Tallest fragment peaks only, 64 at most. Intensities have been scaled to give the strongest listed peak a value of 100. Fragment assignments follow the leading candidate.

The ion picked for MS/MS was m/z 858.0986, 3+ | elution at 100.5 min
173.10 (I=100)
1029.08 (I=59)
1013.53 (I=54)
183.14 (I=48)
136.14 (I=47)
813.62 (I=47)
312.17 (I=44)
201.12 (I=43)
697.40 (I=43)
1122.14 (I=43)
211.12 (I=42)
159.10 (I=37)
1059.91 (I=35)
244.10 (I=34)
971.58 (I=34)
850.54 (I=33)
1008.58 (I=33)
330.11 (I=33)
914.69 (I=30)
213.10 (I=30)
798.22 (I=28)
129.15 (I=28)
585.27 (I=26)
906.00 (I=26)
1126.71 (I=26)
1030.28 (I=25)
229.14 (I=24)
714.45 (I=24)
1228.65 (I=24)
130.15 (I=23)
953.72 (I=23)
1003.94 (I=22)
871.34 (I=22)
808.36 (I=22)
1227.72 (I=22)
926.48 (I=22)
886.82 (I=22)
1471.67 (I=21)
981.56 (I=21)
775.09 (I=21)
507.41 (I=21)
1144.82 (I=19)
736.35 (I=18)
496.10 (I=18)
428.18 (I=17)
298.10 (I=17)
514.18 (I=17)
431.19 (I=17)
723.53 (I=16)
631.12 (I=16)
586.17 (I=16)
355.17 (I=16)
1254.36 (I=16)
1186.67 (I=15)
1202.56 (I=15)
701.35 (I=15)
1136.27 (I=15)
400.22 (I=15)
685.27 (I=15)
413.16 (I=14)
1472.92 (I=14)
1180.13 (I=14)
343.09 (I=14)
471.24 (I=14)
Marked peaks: 400.22 y3 +PRK, 514.18 y4 +N, 585.27 y5 +A, 714.45 y6 +E, 813.62 y7 +V, 926.48 y8 +I, 1013.53 y9 +S, 507.41 y9++, 1227.72 y11 +TI, 1471.67 y13 +DE, 736.35 y13++, 850.54 y15++ +DL, 914.69 y16++ +E, 971.58 y17++ +L, 1029.08 y18++ +D, 1122.14 y19++ +W, 1186.67 y20++ +E, 201.12 b2 +SI, 330.11 b3 +E, 631.12 b5 +WD, 129.15 y1-H2O, 906.00 y16-H2O++, 183.14 b2-H2O, 312.17 b3-H2O, 871.34 b15-H2O++, 173.10 a2, 1126.71 y10 or b20-H2O++, 159.10 Imm-W
Putative peptide: SIEWDLEDLDETISIVEANPRK
Confidence: confident, 99%
Also possible: none
PTMs: none
Formula: C112H178N28O41
Mass error: +1.4 ppm
Backbone bonds with an ion: 15 of 21
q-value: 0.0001
From protein: Syntaxin-6 (Stx6, Q9JKK1)
Location: 56-77
Organism: Mus musculus
Observed mass: 2571.274 Da

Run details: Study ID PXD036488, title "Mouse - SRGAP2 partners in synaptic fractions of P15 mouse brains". The sample derives from Mus musculus. Sample conditions: strain: Swiss; material: brain synaptic membrane fraction; time: postnatal day 15; extract: co-immunoprecipitation, on-bead tryptic digest. Peptides were produced with trypsin as the protease. The fragmentation method was HCD, and the measurements were made on Orbitrap Fusion. Fragment masses are of low resolution, good to about 0.5 m/z.